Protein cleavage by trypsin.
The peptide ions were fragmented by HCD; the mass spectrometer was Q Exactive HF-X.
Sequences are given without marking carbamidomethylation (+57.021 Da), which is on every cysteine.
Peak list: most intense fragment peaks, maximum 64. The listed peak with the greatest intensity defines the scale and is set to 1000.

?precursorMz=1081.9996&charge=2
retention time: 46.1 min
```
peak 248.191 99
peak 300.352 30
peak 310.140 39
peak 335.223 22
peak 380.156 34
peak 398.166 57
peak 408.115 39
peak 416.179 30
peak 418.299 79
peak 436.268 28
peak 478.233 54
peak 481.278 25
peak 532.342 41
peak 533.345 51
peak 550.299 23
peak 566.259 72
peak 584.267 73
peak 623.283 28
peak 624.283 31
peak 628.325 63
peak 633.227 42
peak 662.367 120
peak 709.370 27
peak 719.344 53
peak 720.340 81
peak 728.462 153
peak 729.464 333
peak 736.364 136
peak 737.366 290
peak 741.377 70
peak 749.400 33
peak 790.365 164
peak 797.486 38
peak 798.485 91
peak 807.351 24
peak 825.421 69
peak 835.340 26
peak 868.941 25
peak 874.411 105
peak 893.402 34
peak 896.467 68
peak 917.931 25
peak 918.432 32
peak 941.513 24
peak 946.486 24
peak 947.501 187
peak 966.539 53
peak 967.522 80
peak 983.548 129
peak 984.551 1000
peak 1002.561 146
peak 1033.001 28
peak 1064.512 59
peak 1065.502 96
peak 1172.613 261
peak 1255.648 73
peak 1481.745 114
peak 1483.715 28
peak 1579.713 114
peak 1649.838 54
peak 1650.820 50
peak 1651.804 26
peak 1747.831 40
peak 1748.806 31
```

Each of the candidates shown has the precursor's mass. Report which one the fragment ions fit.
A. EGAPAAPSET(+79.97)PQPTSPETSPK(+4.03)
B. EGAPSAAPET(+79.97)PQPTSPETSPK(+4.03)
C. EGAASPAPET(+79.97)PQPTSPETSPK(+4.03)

The answer is EGAASPAPET(+79.97)PQPTSPETSPK(+4.03), option C. Ion matches (b and y): 7 for A, 10 for B and 13 for C.

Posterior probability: 0.99
Peak assignments: y2 = 248.191, y3 = 335.223, b5-H2O = 398.166, PET(+79.97) internal = 408.115, b5 = 416.179, y4 = 436.268, b7-H2O = 566.259, b7 = 584.267, y12-H3PO4^2 = 628.325, PET(+79.97)PQ internal = 633.227, y6 = 662.367, y14-H3PO4^2 = 741.377, y7 = 749.400, y14^2 = 790.365, y16-H3PO4^2 = 825.421, y17-H3PO4^2 = 868.941, y16^2 = 874.411, b10-H3PO4 = 893.402, y17^2 = 917.931, y17^2 13C = 918.432, y9 = 947.501, p-H3PO4^2 = 1033.001, y11 = 1172.613, y12-H3PO4 = 1255.648, y14-H3PO4 = 1481.745, y14 = 1579.713, y16-H3PO4 = 1649.838